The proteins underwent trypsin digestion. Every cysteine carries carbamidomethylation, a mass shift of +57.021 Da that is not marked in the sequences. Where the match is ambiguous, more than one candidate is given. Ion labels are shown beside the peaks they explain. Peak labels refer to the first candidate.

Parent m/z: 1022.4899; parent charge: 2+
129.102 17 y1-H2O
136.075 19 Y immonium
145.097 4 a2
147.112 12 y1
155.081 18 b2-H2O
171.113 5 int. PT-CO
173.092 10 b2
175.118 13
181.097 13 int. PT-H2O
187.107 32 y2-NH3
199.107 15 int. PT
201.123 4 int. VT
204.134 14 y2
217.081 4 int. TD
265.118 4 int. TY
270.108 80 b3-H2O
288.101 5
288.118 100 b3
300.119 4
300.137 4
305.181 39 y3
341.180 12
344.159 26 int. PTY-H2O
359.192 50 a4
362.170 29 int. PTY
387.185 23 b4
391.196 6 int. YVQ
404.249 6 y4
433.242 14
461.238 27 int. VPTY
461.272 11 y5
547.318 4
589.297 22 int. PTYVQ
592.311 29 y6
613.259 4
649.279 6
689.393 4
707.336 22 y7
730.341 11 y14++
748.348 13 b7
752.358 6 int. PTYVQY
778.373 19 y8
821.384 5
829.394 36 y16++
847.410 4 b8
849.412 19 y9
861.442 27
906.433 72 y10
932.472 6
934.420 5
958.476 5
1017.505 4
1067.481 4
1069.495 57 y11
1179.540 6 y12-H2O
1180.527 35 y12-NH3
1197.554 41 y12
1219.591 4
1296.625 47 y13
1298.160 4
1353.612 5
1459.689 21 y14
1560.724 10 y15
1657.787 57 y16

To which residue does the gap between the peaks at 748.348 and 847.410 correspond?
The match is valine (V): gap 99.062, residue mass 99.068.

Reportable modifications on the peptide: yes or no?
No modifications to list.

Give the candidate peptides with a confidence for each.
ATDVPTYVQYGAADMGVTGK (prob. 99%)

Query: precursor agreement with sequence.
From the calculated m/z, 1022.4882, an error of +1.6 ppm follows.

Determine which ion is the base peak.
m/z 288.118 is identified as b3, representing the first 3 residues (ATD), charge 1+.

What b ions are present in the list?
b2, b3, b4, b7 and b8.